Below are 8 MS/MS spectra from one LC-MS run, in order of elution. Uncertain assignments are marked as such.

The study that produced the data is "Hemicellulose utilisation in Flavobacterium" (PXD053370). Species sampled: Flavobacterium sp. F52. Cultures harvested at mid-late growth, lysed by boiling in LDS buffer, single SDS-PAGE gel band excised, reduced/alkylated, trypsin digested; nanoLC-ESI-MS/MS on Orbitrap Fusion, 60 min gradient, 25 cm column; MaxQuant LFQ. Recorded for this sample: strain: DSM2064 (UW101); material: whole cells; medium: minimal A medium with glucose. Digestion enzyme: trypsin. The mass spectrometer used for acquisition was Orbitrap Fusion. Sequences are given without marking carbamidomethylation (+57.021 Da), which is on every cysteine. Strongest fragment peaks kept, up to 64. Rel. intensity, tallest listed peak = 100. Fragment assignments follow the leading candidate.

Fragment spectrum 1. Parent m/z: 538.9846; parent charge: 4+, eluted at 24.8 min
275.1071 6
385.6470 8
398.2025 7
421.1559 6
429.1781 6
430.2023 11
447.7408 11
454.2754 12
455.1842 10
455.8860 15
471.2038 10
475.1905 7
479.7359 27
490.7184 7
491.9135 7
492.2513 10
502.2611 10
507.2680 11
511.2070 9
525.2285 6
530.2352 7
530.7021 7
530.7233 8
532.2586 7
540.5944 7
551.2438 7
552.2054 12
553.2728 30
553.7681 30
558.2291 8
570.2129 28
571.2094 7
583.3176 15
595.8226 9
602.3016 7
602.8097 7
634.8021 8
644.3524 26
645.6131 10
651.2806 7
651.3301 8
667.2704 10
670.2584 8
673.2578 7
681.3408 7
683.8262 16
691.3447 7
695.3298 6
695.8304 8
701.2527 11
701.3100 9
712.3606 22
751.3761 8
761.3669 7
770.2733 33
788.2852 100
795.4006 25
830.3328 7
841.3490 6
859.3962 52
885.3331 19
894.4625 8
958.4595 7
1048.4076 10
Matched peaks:
- y4, 454.28
- y5, 583.32
- y6, 712.36
- y7, 859.40
- y7++, 430.20
- y8, 958.46
- y8++, 479.74
- y9++, 553.27
- y10++, 634.80
- y11+++, 455.89
- y16+++, 645.61
- b5, 558.23
- b6, 673.26
- b7, 788.29
- b8, 885.33
- b9, 1048.41
- y6-NH3, 695.33
- y7-CH4SO, 795.40
- y7-CH4SO++, 398.20
- y8-CH4SO, 894.46
- b7-H2O, 770.27
- b7-H2O++, 385.65
- a5, 530.24
- internal-THTD, 455.18
- internal-MTHT, 471.20
What it could be:
1. SMTHTDDPYFVM[+15.9949]EEHLGK 99%

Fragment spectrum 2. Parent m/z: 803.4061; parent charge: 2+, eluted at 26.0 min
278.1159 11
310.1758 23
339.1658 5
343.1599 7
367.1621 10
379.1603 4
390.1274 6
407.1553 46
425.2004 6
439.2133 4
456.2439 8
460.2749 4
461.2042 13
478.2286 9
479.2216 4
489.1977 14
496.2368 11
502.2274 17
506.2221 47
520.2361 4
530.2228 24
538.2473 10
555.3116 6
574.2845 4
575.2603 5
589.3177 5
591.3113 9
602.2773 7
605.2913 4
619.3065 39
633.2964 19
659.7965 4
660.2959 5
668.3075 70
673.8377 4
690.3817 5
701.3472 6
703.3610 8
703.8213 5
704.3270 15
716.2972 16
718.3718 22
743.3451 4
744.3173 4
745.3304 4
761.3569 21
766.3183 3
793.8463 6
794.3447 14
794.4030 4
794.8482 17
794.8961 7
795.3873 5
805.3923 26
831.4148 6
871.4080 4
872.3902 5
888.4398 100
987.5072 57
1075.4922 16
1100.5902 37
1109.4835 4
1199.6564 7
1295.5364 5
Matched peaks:
- y4, 460.27
- y5, 589.32
- y6, 703.36
- y7, 831.41
- y8, 888.44
- y9, 987.51
- y10, 1100.59
- y11, 1199.66
- b2, 278.12
- b3, 407.16
- b4, 506.22
- b5, 619.31
- b6, 718.37
- y8-NH3, 871.41
- b3-NH3, 390.13
- b4-NH3, 489.20
- b5-NH3, 602.28
- b6-NH3, 701.35
- a3, 379.16
- a4, 478.23
- a5, 591.31
- a6, 690.38
- parent-H2O++, 794.40
- parent-NH3++, 794.90
- internal-NEV, 343.16
- internal-NEVL, 456.24
What it could be:
1. YNEVLVGQNEELAK 99%

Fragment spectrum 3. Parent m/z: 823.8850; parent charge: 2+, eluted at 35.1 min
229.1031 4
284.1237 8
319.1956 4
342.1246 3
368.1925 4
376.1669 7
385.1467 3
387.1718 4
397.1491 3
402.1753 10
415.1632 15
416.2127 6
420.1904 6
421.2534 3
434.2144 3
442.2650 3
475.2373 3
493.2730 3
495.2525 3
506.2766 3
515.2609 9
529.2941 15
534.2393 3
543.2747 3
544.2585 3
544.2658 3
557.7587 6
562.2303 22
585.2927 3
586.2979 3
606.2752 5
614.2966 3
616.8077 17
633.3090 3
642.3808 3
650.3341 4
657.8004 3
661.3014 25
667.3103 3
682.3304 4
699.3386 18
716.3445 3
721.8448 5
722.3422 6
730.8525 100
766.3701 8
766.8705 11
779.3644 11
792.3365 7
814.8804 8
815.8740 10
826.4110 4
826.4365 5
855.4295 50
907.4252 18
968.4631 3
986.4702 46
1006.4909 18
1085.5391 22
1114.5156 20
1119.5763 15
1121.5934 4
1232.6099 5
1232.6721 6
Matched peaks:
- y10, 1114.52
- y10++, 557.76
- y11++, 614.30
- b4, 420.19
- b13++, 722.34
- y14-H2O++, 779.36
- b4-H2O, 402.18
- b5-H2O, 515.26
- parent-H2O++, 814.88
What it could be:
1. ANFSIPEDFGDLHGK 60%
Likely co-fragmented peptide: LSSQILVQENDFVR/2 at m/z 824.44, with b4 416.21, y3 421.25, b5 529.29, b6 642.38, y7 907.43, y8 1006.49, y9 1119.58

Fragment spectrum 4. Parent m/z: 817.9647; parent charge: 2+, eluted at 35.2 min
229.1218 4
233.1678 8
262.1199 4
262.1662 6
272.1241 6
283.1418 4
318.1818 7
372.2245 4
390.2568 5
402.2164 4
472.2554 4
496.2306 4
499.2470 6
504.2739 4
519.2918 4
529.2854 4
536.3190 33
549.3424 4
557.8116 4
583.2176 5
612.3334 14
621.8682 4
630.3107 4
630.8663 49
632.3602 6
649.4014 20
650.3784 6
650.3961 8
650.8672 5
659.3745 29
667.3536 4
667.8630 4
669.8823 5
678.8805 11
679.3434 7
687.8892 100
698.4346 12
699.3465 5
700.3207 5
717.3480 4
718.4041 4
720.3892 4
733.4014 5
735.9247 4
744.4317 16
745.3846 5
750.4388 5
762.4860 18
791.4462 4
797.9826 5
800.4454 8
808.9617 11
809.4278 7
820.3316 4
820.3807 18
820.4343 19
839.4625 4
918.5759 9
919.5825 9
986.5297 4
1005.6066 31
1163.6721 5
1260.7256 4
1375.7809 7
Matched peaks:
- y4, 536.32
- y5, 649.40
- y6, 762.49
- y8, 918.58
- y9, 1005.61
- y11, 1163.67
- y12, 1260.73
- y12++, 630.87
- y13++, 659.37
- y14++, 687.89
- y15++, 744.43
- b3, 318.18
- b5, 472.26
- b8, 717.35
- b11, 986.53
- y3-NH3, 372.22
- y4-NH3, 519.29
- y12-H2O++, 621.87
- y13-H2O++, 650.38
- y13-NH3++, 650.87
- y14-H2O++, 678.88
- y15-NH3++, 735.92
- b8-H2O, 699.35
- a2, 233.17
- parent-H2O++, 808.96
- internal-FN, 262.12
- internal-PGTSGV, 499.25
- y8 isotope, 919.58
What it could be:
1. FLGGPGTSGVLIFNKK 99%

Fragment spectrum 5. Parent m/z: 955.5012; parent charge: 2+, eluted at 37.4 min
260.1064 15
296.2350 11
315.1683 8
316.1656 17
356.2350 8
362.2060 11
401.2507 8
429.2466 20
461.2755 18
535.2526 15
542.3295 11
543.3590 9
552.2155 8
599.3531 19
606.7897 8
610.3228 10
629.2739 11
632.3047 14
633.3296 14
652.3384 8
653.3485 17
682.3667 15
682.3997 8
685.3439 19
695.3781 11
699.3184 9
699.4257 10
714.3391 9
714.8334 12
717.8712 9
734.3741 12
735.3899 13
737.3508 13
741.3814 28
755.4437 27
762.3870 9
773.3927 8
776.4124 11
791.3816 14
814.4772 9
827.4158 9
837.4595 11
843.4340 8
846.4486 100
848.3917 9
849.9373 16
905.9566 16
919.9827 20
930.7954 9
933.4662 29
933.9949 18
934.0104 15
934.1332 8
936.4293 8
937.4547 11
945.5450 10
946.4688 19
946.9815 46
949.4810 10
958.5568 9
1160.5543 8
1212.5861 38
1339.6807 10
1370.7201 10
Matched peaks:
- y8, 848.39
- y12, 1212.59
- y12++, 606.79
- y15++, 741.38
- y17++, 846.45
- y18++, 919.98
- b3, 316.17
- b4, 429.25
- b5, 542.33
- b6, 599.35
- b8, 755.44
- y17-H2O++, 837.46
- a4, 401.25
- parent-NH3++, 946.98
What it could be:
1. AFPIIGVGGIHSADDAIEK 99%

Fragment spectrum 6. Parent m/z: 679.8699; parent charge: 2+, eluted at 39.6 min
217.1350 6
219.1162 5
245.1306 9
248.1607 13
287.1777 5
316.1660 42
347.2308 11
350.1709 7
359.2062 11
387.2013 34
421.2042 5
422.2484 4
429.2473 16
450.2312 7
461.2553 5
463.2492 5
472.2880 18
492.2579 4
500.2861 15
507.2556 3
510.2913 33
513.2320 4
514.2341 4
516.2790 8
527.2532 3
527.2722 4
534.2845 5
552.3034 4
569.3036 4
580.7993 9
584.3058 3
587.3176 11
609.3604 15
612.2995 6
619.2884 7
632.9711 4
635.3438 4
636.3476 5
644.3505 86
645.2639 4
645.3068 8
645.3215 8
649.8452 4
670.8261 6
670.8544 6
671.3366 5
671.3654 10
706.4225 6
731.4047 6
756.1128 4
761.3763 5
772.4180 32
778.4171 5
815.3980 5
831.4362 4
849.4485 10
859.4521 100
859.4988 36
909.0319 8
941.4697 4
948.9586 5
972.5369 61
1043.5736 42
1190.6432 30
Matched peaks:
- y2, 248.16
- y3, 347.23
- y4, 510.29
- y5, 609.36
- y6, 772.42
- y7, 859.45
- y8, 972.54
- y9, 1043.57
- y10, 1190.64
- y11++, 644.35
- b3, 316.17
- b4, 387.20
- b5, 500.29
- b6, 587.32
- b8, 849.45
- y11-H2O++, 635.34
- b6-H2O, 569.30
- b8-H2O, 831.44
- a4, 359.21
- a5, 472.29
- internal-SYV, 350.17
- internal-PFAL, 429.25
- internal-SYVY, 513.23
- internal-PFALS, 516.28
What it could be:
1. APFALSYVYVTK 99%

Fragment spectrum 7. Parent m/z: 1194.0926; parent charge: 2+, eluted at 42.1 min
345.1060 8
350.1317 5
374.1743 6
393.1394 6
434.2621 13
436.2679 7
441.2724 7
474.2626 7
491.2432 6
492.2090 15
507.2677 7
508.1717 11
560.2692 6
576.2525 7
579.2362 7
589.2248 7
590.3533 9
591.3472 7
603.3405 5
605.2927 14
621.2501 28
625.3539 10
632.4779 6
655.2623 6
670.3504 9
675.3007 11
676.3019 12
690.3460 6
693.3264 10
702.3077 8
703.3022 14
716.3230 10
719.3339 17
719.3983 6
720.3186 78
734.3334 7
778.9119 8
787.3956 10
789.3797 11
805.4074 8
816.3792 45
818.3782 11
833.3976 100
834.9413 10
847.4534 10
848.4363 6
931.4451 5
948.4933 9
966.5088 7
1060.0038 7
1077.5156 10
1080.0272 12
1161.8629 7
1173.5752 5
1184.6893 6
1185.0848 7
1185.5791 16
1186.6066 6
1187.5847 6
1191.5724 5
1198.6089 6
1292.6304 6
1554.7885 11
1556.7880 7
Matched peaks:
- y4, 434.26
- y6, 590.35
- y7, 719.40
- y8, 847.45
- y9, 948.49
- y14, 1554.79
- b6, 719.33
- y12-H2O, 1292.63
- b6-NH3, 702.31
- b10-NH3, 1173.58
- parent-NH3++, 1185.08
- parent-NH3++ isotope, 1185.58
What it could be:
1. LDNNYVLPFNTFTQEGVTVSK isolated at M+1 90%

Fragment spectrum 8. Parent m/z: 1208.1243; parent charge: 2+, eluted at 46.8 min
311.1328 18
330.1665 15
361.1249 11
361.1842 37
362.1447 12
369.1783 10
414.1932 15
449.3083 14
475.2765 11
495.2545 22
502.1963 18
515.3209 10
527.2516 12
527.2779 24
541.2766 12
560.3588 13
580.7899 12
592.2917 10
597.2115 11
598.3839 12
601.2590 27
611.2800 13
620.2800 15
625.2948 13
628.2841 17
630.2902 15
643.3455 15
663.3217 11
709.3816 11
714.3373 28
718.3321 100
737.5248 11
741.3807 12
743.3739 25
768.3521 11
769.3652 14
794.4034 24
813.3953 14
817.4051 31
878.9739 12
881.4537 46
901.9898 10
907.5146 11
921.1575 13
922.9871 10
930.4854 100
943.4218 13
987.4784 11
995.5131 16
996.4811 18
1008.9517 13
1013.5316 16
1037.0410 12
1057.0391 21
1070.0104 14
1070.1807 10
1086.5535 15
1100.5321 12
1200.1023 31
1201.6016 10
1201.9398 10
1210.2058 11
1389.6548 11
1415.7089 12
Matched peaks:
- y3, 361.18
- y6, 718.33
- y7, 817.41
- y8, 930.49
- y19++, 1037.04
- b4, 414.19
- b5, 527.28
- b8, 813.40
- b10, 1013.53
- b10-H2O, 995.51
- b10-NH3, 996.48
What it could be:
1. NIDALSQASLMDLILVDEIGER 90%